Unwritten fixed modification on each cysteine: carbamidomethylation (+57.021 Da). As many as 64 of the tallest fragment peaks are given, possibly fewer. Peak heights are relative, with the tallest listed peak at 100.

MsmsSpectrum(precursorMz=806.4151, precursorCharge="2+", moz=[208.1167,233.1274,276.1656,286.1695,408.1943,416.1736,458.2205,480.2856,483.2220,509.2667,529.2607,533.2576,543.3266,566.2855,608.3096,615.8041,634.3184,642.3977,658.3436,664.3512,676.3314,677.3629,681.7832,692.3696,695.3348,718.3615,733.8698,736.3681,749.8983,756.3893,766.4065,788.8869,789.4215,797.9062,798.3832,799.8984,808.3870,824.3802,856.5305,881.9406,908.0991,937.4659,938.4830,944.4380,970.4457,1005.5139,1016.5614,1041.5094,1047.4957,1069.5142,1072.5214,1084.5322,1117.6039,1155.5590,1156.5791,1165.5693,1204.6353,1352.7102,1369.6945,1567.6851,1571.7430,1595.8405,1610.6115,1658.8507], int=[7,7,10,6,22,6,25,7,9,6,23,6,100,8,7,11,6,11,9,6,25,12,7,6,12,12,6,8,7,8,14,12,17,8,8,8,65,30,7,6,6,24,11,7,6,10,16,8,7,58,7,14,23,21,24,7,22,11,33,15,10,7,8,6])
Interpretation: M(+15.99)LFSTCK(+86.04)VPGITR
Posterior probability: 0.90
PTMs: oxidation on M1 and hydroxyisobutyrylation on K7 | From protein: Peroxisomal carnitine O-octanoyltransferase (Crot, Q9DC50) | Location: 161-173 | Protein's organism: Mus musculus
Peaks accounted for: a2 233.1274; y2 276.1656; b3 408.1943; y5 543.3266; y6 642.3977; prec-NH3(2+) 797.9062; y7 856.5305; b7 970.4457; b8-CH4SO 1005.5139; y8 1016.5614; a8 1041.5094; b8 1069.5142; y9 1117.6039; y10 1204.6353

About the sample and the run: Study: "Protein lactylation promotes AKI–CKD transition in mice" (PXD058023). The material is from Mus musculus. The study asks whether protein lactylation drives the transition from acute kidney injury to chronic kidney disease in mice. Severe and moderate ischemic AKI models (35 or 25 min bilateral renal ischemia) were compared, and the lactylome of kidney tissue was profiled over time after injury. The digestion used trypsin. Which instrument? timsTOF Pro. The software merged each recognised isotope cluster into one peak at charge 1.